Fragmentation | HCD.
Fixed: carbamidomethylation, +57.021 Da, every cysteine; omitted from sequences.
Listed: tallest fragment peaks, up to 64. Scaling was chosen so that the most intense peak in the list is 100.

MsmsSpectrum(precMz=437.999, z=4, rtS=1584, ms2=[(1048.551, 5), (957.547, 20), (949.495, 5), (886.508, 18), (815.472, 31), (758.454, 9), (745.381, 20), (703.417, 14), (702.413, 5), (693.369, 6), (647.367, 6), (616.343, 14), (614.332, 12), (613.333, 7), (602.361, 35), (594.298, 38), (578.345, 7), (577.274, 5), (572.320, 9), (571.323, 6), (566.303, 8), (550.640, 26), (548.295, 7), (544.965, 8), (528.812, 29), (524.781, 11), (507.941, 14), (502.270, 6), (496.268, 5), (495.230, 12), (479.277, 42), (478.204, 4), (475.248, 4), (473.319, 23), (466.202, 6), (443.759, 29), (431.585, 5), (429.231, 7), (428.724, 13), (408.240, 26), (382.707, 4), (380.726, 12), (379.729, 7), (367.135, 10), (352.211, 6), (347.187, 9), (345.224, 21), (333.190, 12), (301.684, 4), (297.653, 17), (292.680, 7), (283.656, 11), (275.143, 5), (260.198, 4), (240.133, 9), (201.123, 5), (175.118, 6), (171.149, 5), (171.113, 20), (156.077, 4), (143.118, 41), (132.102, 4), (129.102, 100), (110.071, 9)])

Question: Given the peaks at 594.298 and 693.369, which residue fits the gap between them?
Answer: It works out to 99.071, which fits valine (V) (residue mass 99.068).

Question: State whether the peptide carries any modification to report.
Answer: No reportable modification.

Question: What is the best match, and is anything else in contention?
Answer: VKDNHVVAAGGVEKAVR
Certainty: secure
Other candidates: none

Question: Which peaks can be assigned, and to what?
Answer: 110.071 H immonium; 143.118 internal VA-CO; 171.113 internal VA; 175.118 y1; 292.680 y5-H2O^2; 297.653 b5^2; 301.684 y5^2; 345.224 y3; 347.187 b6^2; 367.135 internal DNH; 379.729 y7^2; 408.240 y8^2; 431.585 y13^3; 443.759 y9^2; 466.202 internal DNHV; 473.319 y4; 479.277 y10^2; 495.230 internal KDNH; 496.268 b10^2; 507.941 y15^3; 524.781 b11^2; 528.812 y11^2; 550.640 y16^3; 566.303 a5; 577.274 b5-NH3; 578.345 y12^2; 594.298 b5; 602.361 y5; 693.369 b6; 758.454 y7; 815.472 y8; 886.508 y9; 957.547 y10; 1048.551 b11

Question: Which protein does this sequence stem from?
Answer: Nicotinate-nucleotide pyrophosphorylase [carboxylating] (QPRT, Q15274), residues 170 to 186.

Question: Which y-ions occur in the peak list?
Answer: y1, y3, y4, y5, y7, y8, y9, y10, y11, y12, y13, y15 and y16.